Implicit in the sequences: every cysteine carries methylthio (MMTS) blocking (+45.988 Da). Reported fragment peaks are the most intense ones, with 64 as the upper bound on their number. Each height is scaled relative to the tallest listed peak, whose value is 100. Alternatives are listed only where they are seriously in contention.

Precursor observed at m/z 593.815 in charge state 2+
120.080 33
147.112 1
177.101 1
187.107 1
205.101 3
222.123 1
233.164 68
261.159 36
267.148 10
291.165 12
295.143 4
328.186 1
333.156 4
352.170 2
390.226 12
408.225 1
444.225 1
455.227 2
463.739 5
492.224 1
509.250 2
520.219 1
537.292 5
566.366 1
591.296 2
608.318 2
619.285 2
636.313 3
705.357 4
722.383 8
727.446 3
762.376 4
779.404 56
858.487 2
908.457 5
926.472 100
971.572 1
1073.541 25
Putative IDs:
1. IFFGQGFVGSK (prob. 0.99)
Chemical formula: C58H83N13O14 | Theoretical neutral mass: 1185.6182 Da | Matched intensity: 89% | Measured neutral mass: 1185.615 Da | Residues whose order the peaks leave open: Q5-V8, G9-S10
Identified fragments: 147.112 [y1]; 291.165 [y3]; 722.383 [y7]; 779.404 [y8]; 926.472 [y9]; 463.739 [y9++]; 1073.541 [y10]; 261.159 [b2]; 408.225 [b3]; 705.357 [y7-NH3]; 762.376 [y8-NH3]; 908.457 [y9-H2O]; 455.227 [y9-NH3++]; 233.164 [a2]; 267.148 [int(FF-CO)]; 295.143 [int(FF)]; 333.156 [int(FGQ)]; 120.080 [imm(F)]

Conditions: Cleaved with trypsin. Instrument | LTQ Orbitrap Elite.